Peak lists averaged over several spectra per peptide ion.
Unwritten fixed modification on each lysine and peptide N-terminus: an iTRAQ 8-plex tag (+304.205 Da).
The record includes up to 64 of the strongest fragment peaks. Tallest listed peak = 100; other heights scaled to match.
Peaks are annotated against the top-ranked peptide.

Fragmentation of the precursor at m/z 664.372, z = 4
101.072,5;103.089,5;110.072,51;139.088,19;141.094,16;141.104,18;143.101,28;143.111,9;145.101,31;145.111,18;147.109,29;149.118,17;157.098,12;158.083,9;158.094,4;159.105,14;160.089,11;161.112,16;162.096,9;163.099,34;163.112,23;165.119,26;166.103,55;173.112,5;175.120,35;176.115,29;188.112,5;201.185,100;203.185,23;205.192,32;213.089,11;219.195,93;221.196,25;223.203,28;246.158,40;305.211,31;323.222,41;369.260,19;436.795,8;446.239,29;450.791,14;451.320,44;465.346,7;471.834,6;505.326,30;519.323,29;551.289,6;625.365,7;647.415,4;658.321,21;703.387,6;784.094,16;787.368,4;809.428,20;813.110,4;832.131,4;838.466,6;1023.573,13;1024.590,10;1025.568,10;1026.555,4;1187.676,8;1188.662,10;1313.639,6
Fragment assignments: imm H 110.07, y1-NH3 158.09, y1 175.12, y2 246.16, tag ion 305.21, b1²⁺ 369.26, y4 446.24, b2²⁺ 450.79, b3²⁺ 519.32, b5²⁺ 625.37, y6 658.32, y10²⁺ 703.39, y7 787.37, y12²⁺ 809.43
Ranking: {"KYHPDVSKEPDAEAR": 0.99}
Molecular formula: C96[13C]21H188N31[15N]3O35
Bonds covered: 9 of 14
Organism: Escherichia coli
Residues whose order the peaks leave open: P4-D5, V6-K8, P10-D11, A12-E13

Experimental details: The specimen is from Escherichia coli. The method of fragmentation was HCD.